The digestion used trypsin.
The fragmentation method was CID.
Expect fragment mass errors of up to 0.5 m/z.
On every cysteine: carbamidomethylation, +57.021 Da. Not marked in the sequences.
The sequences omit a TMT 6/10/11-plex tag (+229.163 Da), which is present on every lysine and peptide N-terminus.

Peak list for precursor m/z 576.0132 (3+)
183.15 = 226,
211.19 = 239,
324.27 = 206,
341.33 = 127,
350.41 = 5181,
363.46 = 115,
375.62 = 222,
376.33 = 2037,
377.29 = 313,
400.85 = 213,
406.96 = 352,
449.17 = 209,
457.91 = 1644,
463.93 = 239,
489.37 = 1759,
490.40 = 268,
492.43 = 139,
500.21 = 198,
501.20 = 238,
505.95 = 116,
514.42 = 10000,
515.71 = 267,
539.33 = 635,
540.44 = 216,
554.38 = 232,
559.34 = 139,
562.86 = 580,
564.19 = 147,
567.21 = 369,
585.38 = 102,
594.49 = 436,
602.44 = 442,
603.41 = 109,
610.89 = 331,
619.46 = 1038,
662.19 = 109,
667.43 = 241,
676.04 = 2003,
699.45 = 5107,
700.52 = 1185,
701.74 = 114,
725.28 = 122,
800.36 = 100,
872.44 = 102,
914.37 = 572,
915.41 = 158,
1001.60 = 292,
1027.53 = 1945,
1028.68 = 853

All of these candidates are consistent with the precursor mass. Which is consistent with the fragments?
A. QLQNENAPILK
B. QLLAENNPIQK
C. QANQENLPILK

Answer: C
How many b and y ions match? 7 for A, 1 for B and 10 for C.

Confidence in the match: confident
Annotated peaks:
350.41: y4 2+
376.33: y1
377.29: y1 isotope
400.85: b5 2+
406.96: y5 2+
457.91: b6 2+
463.93: y6 2+
489.37: y2
490.40: y2 isotope
514.42: b7 2+
562.86: b8 2+
602.44: y3
603.41: y3 isotope
619.46: b9 2+
676.04: b10 2+ or y10-H2O 2+
699.45: y4
700.52: y4 isotope
800.36: b5
914.37: b6
915.41: b6 isotope
1027.53: b7
1028.68: b7 isotope